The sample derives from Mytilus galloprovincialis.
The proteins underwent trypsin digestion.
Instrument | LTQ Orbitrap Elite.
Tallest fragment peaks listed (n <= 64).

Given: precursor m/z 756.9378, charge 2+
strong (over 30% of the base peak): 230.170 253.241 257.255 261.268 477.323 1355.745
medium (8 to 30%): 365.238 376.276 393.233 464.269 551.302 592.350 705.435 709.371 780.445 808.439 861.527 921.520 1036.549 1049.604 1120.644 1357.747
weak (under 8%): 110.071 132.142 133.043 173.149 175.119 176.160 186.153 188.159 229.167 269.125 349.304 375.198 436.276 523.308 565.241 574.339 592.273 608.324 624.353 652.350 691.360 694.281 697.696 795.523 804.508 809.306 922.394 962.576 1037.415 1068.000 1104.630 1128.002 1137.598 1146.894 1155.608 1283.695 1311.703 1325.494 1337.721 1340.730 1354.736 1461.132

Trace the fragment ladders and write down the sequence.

The precursor ion (m/z 756.9378, charge 2+) has a neutral mass of 1511.861 Da.

For the y series, read from the C-terminus and start from water plus a proton (19.018):
y1 376.276: +357.258 = K(+229.16)
y2 477.323: +101.047 = T
y3 592.350: +115.027 = D
y4 705.435: +113.085 = L/I
y5 804.508: +99.073 = V
y6 861.527: +57.019 = G
y7 962.576: +101.049 = T
y8 1049.604: +87.028 = S
y9 1120.644: +71.040 = A
Step from the final y ion to the whole peptide (MH+): 392.22 = Y with the terminal +229.16

Take a proton (1.007) as the start and read the b series from the N-terminus:
b1 393.233: +392.226 = Y with the terminal +229.16
b2 464.269: +71.036 = A
b3 551.302: +87.033 = S
b4 652.350: +101.048 = T
b5 709.371: +57.021 = G
b6 808.439: +99.068 = V
b7 921.520: +113.081 = L/I
b8 1036.549: +115.029 = D
b9 1137.598: +101.049 = T
The gap from the last b ion to the whole peptide (MH+, less water) is 357.26, which corresponds to K(+229.16)

Sequence matched: (tmt)-YASTGVIDTK(tmt) (theoretical mass 1511.860 Da). The mass differences alone cannot distinguish L from I.

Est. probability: 99%
Peaks accounted for: 230.170 is cleaved tag; 365.238 is a1; 376.276 is y1; 393.233 is b1; 436.276 is a2; 464.269 is b2; 477.323 is y2; 523.308 is a3; 551.302 is b3; 574.339 is y3-H2O; 592.350 is y3; 624.353 is a4; 652.350 is b4; 691.360 is b5-H2O; 705.435 is y4; 709.371 is b5; 780.445 is a6; 804.508 is y5; 808.439 is b6; 861.527 is y6; 921.520 is b7; 962.576 is y7; 1036.549 is b8; 1049.604 is y8; 1120.644 is y9; 1137.598 is b9